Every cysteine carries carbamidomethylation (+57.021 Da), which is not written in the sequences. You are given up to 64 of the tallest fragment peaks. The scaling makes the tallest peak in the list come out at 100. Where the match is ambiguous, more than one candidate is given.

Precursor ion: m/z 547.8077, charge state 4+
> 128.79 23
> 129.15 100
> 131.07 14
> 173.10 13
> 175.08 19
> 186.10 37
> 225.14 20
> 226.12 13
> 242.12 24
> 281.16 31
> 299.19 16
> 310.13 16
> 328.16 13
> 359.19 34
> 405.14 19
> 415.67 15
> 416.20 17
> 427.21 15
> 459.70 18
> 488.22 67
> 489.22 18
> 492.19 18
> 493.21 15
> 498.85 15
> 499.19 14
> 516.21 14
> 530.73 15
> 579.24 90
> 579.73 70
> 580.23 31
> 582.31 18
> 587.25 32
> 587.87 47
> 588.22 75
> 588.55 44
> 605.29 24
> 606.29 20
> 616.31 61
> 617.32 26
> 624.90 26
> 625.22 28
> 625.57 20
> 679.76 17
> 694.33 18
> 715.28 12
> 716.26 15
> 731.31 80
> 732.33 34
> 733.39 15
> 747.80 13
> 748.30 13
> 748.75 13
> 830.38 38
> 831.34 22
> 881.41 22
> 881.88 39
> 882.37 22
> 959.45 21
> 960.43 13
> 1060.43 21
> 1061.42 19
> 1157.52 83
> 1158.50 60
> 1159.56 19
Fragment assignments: 175.08 is y1, 359.19 is y3, 488.22 is y4, 616.31 is y5, 731.31 is y6, 830.38 is y7, 415.67 is y7++, 959.45 is y8, 1060.43 is y9, 1157.52 is y10, 579.24 is y10++, 748.30 is y13++, 499.19 is y13+++, 881.88 is y16++, 588.22 is y16+++, 186.10 is b2, 299.19 is b3, 427.21 is b4, 694.33 is b7, 459.70 is b9++, 516.21 is b10++, 281.16 is b3-H2O, 530.73 is y9++ or y14-H2O+++, 679.76 is b13++ or y12++, 489.22 is y4 isotope, 617.32 is y5 isotope, 732.33 is y6 isotope, 960.43 is y8 isotope, 1158.50 is y10 isotope
Leading candidate: GKLQPGLHSIPTEVDKEIAR
Confidence: very strong, 99%
Alternative assignments: -
PTMs: none
Precursor mass error: +0.2 ppm
Share of listed intensity explained: 54%
Cleavages seen: 14 of 19
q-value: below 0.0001
From protein: Adenosylhomocysteinase (ahcY, Q111K6)
Location: 378-397
Organism: Trichodesmium erythraeum
Observed mass: 2187.202 Da
Order not shown by the fragments: G1-K2, P5-L7, H8-S9, I18-A19

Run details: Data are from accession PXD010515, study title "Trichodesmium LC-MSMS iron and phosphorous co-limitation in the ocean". The biological material was derived from Trichodesmium erythraeum IMS101. Experimental condition: strain: IMS101. Proteins were subjected to digestion with trypsin. Instrument used: Orbitrap Fusion. Low-resolution MS/MS; allow 0.5 m/z on fragment masses.